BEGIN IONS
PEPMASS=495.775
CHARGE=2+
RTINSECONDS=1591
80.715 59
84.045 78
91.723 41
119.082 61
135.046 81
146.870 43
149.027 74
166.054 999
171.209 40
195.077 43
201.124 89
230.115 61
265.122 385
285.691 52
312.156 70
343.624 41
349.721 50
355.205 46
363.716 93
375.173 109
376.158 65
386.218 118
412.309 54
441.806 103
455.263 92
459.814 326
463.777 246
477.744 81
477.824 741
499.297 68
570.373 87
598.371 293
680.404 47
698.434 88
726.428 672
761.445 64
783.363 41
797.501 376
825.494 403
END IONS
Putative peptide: TQRLVQVM[Oxidation] (confidence 99%)
Monoisotopic mass: 989.5328 Da; Bonds covered: 6 of 7; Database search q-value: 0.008; From protein: Peptide deformylase, mitochondrial (PDF, Q9HBH1); Residues: 96-103; Organism: Homo sapiens; Precursor neutral mass: 989.535 Da; Residues the ladder does not order: T1-Q2
Ion assignments:
y1 166.054
b6 726.428
b7 825.494
y2 265.122
a7 797.501
b5 598.371
prec-CH4SO²⁺ 463.777
b3 386.218
y3-H2O 375.173
b6²⁺ 363.716
y2-CH4SO 201.124
a6 698.434
a5 570.373
imm. Q-NH3 84.045
b4 499.297
y3-NH3 376.158
y6 761.445
b2 230.115
b6-NH3²⁺ 355.205

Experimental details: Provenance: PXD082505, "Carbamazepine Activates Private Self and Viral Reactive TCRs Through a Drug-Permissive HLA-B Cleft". This one is from Homo sapiens. Experimental condition: strain: 721.221 B-lymphoblastoid cell line (monoallelic HLA); material: cells; genotype: HLA-B*15:02; treatment: no drug; extract: HLA class I-bound peptides (W6/32 immunoprecipitation, acid elution). Measurement was carried out with no protease digestion. These are HCD spectra acquired on Orbitrap Fusion.